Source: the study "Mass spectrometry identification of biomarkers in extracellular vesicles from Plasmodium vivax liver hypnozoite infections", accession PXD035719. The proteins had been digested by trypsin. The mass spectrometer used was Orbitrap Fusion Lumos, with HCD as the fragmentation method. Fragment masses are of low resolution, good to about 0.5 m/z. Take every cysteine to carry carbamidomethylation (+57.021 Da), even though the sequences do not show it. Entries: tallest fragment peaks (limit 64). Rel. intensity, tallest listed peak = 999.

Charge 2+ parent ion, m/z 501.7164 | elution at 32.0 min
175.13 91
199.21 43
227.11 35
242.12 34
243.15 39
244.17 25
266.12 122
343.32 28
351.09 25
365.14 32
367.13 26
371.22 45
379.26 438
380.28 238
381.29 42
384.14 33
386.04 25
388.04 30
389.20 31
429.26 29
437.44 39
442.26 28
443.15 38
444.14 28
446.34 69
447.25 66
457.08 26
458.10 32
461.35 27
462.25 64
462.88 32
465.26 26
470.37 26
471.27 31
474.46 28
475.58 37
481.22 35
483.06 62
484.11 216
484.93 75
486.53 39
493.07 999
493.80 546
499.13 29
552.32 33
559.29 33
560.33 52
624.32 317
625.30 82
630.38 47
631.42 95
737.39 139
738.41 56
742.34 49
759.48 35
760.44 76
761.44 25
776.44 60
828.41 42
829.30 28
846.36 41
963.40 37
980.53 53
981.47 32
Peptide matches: no confident match
Precursor neutral mass: 1001.418 Da